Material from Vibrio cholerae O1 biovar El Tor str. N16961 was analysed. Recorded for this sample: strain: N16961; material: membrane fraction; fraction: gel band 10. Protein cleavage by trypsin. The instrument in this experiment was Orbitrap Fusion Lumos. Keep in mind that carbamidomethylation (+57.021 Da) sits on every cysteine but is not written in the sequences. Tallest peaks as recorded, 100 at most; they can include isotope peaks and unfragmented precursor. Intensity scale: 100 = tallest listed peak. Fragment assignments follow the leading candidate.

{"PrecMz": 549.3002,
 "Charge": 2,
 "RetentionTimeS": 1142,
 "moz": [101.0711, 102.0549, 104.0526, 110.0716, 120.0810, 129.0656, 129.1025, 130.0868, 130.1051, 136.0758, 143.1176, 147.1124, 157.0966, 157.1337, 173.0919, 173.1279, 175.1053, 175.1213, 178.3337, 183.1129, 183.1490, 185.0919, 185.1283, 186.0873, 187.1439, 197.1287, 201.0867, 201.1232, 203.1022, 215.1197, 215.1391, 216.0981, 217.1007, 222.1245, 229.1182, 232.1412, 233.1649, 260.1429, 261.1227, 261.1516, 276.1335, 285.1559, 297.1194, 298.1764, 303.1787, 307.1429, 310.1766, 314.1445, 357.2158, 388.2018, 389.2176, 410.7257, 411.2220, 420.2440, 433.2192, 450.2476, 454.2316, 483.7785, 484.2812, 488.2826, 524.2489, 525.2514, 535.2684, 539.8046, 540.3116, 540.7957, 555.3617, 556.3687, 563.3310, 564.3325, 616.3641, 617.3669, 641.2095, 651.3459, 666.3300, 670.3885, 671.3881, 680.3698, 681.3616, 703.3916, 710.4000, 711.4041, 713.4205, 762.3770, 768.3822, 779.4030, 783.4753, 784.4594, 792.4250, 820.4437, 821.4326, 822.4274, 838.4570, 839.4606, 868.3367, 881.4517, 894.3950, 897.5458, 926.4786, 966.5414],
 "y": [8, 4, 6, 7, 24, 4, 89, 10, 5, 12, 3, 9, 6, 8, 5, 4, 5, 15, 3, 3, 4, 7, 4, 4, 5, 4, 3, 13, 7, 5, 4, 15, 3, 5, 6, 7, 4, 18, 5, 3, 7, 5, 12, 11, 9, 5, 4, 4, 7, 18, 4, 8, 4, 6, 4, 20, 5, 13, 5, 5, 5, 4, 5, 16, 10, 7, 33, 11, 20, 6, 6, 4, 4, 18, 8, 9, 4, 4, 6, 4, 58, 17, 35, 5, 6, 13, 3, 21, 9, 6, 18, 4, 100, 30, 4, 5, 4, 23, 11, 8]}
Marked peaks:
101.0711  immonium Q
104.0526  immonium M
120.0810  immonium F
175.1213  y1
260.1429  b2
276.1335  int FGA
303.1787  y3
388.2018  b3
389.2176  int QFI
411.2220  y7-17^2
433.2192  y4-17
450.2476  y4
483.7785  y8^2
484.2812  y8^2 iso1
535.2684  b4
540.7957  p-17^2
563.3310  y5
564.3325  y5 iso1
710.4000  y6
711.4041  y6 iso1
821.4326  y7-17
838.4570  y7
839.4606  y7 iso1
966.5414  y8
Call: MKQFIFGAR, firm
Mods: none
Monoisotopic mass: 1096.5852 Da
Precursor error: +0.6 ppm
Matched intensity: 39%
Bonds covered: 7 of 8
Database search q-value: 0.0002
Source protein: Small ribosomal subunit protein uS2 (rpsB, Q9KPV2)
Position in protein: 27-35
Protein's organism: Vibrio cholerae
Observed mass: 1096.586 Da
Order not fixed by the main ion series: G7-A8
Probably co-isolated: ATFQYLAER/2 at m/z 549.78, with b2 173.0919, y4 488.2826, y5 651.3459, y6 779.4030, y7 926.4786